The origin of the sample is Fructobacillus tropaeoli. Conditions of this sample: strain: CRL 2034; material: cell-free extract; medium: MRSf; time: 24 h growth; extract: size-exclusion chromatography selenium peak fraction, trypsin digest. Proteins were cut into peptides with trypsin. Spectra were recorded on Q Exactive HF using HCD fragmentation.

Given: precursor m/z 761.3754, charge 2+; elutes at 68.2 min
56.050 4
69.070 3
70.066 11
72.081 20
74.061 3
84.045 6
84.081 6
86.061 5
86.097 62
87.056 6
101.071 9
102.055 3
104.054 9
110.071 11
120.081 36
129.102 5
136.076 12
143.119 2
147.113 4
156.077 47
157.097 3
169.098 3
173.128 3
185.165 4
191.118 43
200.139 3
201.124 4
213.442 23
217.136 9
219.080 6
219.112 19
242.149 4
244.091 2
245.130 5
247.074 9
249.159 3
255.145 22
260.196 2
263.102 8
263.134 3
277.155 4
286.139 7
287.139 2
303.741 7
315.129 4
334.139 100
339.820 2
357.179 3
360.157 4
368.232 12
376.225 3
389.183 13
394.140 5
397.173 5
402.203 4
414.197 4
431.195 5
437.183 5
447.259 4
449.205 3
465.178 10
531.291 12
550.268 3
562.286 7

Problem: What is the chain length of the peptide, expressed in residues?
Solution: Length: 13 residues.

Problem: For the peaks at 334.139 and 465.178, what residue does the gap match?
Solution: It works out to 131.039, which fits methionine (M) (residue mass 131.040).

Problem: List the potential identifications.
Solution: AFDMIQDAVYLVH, probability 0.99

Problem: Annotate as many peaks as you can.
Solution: 156.077 -> y1 | 255.145 -> y2 | 368.232 -> y3 | 531.291 -> y4 | 219.112 -> b2 | 334.139 -> b3 | 465.178 -> b4 | 191.118 -> a2 | 437.183 -> a4 | 217.136 -> internal MI-CO | 219.080 -> internal DM-CO | 242.149 -> internal IQ | 244.091 -> internal QD | 245.130 -> internal MI | 247.074 -> internal DM | 249.159 -> internal YL-CO | 263.102 -> internal FD | 277.155 -> internal YL | 286.139 -> internal DAV | 315.129 -> internal QDA | 357.179 -> internal IQD | 360.157 -> internal DMI | 376.225 -> internal VYL | 394.140 -> internal FDM | 414.197 -> internal QDAV | 447.259 -> internal AVYL | 449.205 -> internal DAVY | 72.081 -> imm(V) | 84.045 -> imm(Q-NH3) | 86.097 -> imm(L/I) | 101.071 -> imm(Q) | 104.054 -> imm(M) | 110.071 -> imm(H) | 120.081 -> imm(F) | 136.076 -> imm(Y)

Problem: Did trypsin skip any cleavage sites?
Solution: None.